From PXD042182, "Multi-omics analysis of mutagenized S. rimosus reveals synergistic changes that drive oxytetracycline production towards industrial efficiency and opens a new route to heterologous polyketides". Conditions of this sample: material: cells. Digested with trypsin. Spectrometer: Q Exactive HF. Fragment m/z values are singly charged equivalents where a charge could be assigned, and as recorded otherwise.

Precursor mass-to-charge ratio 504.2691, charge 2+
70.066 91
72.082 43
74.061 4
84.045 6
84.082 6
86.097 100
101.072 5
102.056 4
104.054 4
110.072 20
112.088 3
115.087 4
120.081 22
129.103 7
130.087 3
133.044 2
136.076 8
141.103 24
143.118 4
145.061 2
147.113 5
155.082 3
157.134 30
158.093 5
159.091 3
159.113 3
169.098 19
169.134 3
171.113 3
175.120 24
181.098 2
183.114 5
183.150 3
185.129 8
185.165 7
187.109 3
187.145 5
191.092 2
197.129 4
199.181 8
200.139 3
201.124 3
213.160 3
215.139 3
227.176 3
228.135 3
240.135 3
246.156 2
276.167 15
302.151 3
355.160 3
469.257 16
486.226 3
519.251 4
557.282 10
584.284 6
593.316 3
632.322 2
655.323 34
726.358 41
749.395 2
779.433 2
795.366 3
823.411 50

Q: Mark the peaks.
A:
175.120: y(1)+ +R
469.257: y(3)+ +FF
584.284: y(4)+ +D
655.323: y(5)+ +A
726.358: y(6)+ +A
823.411: y(7)+ +P
185.129: b(2)+ +AI
158.093: y(1)-NH3+
157.134: a(2)+
141.103: int(PA-CO)
169.098: int(PA)
240.135: int(PAA)
355.160: int(PAAD)
70.066: P immonium
86.097: L/I immonium
112.088: R-NH3 immonium
120.081: F immonium

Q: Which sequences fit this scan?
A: AIPAADFFR, confident

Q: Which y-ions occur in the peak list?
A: y1, y3, y4, y5, y6 and y7.

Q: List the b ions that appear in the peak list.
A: b2.

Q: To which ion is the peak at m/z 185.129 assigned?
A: m/z 185.129 corresponds to b(2)+, i.e. the first 2 residues (AI), charge 1+.

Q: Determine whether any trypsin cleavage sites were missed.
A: The peptide contains none.